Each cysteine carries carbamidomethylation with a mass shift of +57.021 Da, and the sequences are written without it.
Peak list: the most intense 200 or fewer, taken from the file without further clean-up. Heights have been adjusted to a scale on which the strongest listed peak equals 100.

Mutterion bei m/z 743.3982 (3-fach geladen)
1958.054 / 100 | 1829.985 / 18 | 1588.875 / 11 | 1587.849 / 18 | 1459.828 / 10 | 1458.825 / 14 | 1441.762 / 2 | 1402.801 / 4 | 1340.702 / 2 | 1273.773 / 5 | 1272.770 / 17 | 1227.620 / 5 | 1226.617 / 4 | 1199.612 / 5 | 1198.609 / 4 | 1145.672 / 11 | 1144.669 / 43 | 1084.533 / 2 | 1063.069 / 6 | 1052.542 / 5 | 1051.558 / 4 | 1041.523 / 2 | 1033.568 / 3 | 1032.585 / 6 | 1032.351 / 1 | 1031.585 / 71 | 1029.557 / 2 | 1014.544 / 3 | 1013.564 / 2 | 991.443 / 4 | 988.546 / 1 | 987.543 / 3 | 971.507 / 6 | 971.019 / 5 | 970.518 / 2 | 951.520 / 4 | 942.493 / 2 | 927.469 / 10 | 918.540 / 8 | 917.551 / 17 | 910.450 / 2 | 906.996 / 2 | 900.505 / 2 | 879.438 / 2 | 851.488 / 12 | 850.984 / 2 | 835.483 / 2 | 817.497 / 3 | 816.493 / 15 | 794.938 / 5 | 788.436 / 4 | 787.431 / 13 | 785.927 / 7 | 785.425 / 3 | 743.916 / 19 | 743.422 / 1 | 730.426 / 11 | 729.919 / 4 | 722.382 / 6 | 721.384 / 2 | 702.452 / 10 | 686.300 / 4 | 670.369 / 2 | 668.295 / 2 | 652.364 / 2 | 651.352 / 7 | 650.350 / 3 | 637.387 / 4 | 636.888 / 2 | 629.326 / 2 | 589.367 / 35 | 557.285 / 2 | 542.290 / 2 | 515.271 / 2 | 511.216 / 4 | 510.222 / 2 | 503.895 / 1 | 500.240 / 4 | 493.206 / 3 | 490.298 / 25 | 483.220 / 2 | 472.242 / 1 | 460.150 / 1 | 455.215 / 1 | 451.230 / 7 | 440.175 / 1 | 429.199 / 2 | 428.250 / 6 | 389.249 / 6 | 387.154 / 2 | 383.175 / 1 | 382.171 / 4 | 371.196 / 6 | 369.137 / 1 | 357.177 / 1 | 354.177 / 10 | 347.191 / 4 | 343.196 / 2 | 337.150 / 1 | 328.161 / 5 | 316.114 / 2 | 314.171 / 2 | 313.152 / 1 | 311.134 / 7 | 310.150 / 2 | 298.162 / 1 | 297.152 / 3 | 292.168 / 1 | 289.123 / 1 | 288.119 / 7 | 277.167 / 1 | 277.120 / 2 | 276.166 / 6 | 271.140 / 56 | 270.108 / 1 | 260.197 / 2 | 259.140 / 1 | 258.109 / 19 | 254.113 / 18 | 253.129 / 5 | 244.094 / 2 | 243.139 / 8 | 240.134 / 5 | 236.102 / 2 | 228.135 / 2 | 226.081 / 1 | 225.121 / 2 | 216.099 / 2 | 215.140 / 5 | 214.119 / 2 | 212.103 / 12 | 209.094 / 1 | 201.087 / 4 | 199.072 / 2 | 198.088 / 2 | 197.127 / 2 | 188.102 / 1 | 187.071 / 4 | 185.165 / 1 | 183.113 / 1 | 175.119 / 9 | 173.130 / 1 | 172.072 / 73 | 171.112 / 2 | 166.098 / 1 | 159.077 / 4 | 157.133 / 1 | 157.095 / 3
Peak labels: 175.119 y1 +R, 276.166 y2 +T, 389.249 y3 +L, 490.298 y4 +T, 589.367 y5 +V, 702.452 y6 +I, 816.493 y7 +N, 1031.585 y9 +NT, 1144.669 y10 +I, 1272.770 y11 +K, 636.888 y11^2, 1458.825 y13 +GE, 729.919 y13^2, 850.984 y15^2 +IE, 1829.985 y16 +E, 1958.054 y18 +GA, 172.072 b2 +NG, 271.140 b3 +V, 328.161 b4 +G, 1084.533 b11, 259.140 y2-NH3, 785.927 y14-NH3^2, 906.996 y16-NH3^2, 970.518 y18-H2O^2, 971.019 y18-NH3^2, 253.129 b3-H2O, 254.113 b3-NH3, 310.150 b4-H2O, 311.134 b4-NH3, 382.171 b5-NH3, 511.216 b6-NH3, 157.095 internal GV, 159.077 internal EG-CO, 187.071 internal EG, 188.102 internal NT-CO, 197.127 internal TL-H2O, 198.088 internal NT-H2O, 201.087 internal AE, 214.119 internal GVG, 215.140 internal TL, 216.099 internal NT, 228.135 internal IN, 258.109 internal GAE, 314.171 internal AEI, 316.114 internal EGE, 357.177 internal VGAE, 371.196 internal GAEI, 428.250 internal GEKI, 429.199 internal EIEG, 277.167 y2 M+1, 383.175 b5-NH3 M+1, 817.497 y7 M+1, 1032.585 y9 M+1, 1145.672 y10 M+1, 1273.773 y11 M+1, 1459.828 y13 M+1
Sequence: NGVGAEIEGEKINTNIVTLTR, 0.99
Modified residues: none; Calculated mass: 2227.1808 Da; Explained intensity: 65%; Taxon: Sordaria macrospora; Precursor neutral mass: 2227.173 Da

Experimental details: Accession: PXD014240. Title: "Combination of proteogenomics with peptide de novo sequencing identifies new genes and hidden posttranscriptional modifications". Origin (species): Sordaria macrospora. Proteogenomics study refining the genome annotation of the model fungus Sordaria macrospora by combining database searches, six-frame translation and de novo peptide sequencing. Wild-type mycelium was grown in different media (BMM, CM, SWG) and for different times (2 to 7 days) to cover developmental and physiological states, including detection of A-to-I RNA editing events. Experimental condition: strain: R19027 (wild type); genotype: wild type; genome: PRJNA391581; material: mycelium; time: 7 days; medium: BMM liquid medium; method: trypsin digestion, pH 8. The protein sample was treated with trypsin for digestion.